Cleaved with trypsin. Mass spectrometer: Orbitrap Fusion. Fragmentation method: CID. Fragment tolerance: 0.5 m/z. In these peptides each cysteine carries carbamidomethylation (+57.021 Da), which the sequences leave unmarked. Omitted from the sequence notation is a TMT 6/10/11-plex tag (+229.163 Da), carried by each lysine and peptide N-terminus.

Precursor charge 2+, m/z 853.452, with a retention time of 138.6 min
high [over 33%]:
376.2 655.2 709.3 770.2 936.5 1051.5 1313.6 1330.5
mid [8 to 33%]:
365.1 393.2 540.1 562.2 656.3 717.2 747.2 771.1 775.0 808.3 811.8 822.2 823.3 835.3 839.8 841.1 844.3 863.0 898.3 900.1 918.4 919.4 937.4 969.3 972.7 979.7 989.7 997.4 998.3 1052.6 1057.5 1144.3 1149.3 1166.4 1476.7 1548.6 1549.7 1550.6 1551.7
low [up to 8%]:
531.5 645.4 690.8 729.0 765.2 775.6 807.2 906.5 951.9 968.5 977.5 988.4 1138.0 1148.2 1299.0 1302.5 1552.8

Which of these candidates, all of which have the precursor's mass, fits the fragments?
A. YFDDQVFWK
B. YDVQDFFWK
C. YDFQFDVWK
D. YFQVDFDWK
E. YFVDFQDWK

YFDDQVFWK, candidate A. The counts of b and y ions that match are 16 for A, 8 for B, 8 for C, 8 for D and 8 for E.

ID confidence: 0.99
Marked peaks: 376.2 [y1], 562.2 [y2], 709.3 [y3], 808.3 [y4], 936.5 [y5], 1051.5 [y6], 1166.4 [y7], 1313.6 [y8], 393.2 [b1], 540.1 [b2], 655.2 [b3], 770.2 [b4], 898.3 [b5], 997.4 [b6], 1144.3 [b7], 1330.5 [b8], 918.4 [y5-H2O], 365.1 [a1], 969.3 [a6], 1302.5 [a8], 844.3 [p-H2O^2], 656.3 [b3+i], 771.1 [b4+i], 937.4 [y5+i], 998.3 [b6+i], 1052.6 [y6+i]